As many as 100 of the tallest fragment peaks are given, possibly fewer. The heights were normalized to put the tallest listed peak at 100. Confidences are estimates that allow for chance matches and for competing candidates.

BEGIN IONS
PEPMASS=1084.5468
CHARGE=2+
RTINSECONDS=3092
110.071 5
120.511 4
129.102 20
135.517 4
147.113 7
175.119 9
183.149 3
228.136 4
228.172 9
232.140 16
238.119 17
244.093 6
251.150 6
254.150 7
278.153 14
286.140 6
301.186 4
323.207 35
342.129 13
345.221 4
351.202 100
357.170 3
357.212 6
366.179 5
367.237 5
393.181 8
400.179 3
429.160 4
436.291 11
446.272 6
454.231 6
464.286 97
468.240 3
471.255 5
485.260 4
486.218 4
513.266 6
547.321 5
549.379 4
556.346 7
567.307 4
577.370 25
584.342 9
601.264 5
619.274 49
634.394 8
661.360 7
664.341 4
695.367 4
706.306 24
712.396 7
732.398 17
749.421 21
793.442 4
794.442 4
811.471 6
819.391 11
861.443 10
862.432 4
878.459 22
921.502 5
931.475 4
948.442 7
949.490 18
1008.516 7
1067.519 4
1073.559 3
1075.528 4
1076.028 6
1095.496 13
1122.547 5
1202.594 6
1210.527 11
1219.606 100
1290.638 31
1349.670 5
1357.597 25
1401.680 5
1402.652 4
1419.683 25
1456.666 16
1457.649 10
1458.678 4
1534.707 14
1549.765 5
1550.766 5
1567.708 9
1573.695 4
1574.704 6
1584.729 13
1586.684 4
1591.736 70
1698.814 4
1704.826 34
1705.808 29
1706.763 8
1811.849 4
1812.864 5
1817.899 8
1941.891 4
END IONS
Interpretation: VKENIQVFDFELSPEDMK [0.90]
Mods: none
Formula: C97H150N22O32S
Share of listed intensity explained: 27%
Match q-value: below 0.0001
Protein match: NADP-dependent oxidoreductase domain-containing protein (LOC538060, A0ABI0NIP5)
Residues: 277-294
Precursor neutral mass: 2167.079 Da
Assigned peaks: 129.10 y1-H2O; 147.11 y1; 228.17 b2; 278.15 y2; 342.13 internal-PED; 357.21 b3; 393.18 y3; 429.16 internal-SPED; 454.23 b4-NH3; 471.26 b4; 556.35 a5; 567.31 b5-NH3; 584.34 b5; 601.26 y5-H2O; 619.27 y5; 695.37 b6-NH3; 706.31 y6; 712.40 b6; 794.44 b7-NH3; 811.47 b7; 819.39 y7; 948.44 y8; 1073.56 b9; 1075.53 precursor-H2O^2+; 1076.03 precursor-NH3^2+; 1095.50 y9; 1210.53 y10; 1349.67 b11; 1357.60 y11; 1456.67 y12; 1567.71 y13-NH3; 1584.73 y13; 1811.85 y15; 1812.86 y15 M+1
Probable second peptide in the scan: LHDINAQLVEDQGFLDTLK (2+), giving 251.15 b2; 366.18 b3; 664.34 b6; 793.44 y7; 921.50 y8

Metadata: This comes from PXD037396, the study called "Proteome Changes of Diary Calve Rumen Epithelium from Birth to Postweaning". This sample is of Bos taurus origin. Experimental condition: strain: Holstein; material: rumen epithelium. Cleavage enzyme: trypsin. Acquisition: HCD on Q Exactive HF.